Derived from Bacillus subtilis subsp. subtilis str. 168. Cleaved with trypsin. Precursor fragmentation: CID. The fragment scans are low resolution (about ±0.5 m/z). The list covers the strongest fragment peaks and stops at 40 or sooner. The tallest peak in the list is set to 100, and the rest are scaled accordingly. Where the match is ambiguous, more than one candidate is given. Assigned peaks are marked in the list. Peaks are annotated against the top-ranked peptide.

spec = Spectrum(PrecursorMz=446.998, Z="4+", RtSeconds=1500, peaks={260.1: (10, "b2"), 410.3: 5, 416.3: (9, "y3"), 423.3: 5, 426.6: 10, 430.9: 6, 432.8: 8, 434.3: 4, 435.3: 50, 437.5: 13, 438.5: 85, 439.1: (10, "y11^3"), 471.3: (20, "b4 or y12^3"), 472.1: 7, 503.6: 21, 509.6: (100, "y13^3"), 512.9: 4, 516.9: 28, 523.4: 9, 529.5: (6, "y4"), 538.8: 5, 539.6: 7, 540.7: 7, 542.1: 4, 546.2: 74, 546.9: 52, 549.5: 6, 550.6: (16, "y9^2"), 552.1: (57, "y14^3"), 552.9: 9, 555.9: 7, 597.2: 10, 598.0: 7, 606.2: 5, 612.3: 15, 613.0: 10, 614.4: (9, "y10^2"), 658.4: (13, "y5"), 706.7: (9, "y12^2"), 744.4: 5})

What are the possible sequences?
MQNPSKAEIKEILQR [high, 99%]

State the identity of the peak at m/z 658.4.
m/z: 658.4 | Ion: y5 | Description: the last 5 residues (EILQR), charge 1+

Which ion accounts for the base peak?
m/z 509.6 is labelled y13^3, which refers to the last 13 residues (NPSKAEIKEILQR), charge 3+.

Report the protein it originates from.
Uncharacterized protein YneT (yneT, Q45065), residues 1 to 15.